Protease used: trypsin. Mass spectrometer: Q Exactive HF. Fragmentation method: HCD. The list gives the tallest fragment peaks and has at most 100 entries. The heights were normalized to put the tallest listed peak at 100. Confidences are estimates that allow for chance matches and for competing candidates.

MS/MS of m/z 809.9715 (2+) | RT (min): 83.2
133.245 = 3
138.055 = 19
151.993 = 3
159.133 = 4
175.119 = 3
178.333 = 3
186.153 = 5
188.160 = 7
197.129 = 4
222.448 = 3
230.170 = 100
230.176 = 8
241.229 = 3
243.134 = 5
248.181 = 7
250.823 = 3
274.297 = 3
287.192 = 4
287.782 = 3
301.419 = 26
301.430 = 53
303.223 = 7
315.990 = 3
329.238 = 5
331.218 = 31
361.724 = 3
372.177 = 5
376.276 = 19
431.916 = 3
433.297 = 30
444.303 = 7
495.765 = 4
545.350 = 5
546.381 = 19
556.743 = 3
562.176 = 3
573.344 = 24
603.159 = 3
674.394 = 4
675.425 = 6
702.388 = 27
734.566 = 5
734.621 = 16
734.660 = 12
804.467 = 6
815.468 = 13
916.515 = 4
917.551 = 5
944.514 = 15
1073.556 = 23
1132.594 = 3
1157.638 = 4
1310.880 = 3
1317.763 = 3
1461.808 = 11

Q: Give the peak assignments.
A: 230.17 (tag ion), 303.22 (a1), 331.22 (b1), 372.18 (internal LEE), 376.28 (y1), 433.30 (y2), 444.30 (b2), 545.35 (a3), 546.38 (y3), 573.34 (b3), 674.39 (a4), 675.43 (y4), 702.39 (b4), 804.47 (y5), 815.47 (b5), 916.52 (a6), 917.55 (y6), 944.51 (b6), 1073.56 (b7)

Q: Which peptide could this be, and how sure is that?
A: [TMT6plex]-TLEELEELGK[TMT6plex]
Est. probability: 99%
Runners-up: none

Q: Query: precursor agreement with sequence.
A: From the calculated m/z, 809.9688, an error of +3.3 ppm follows.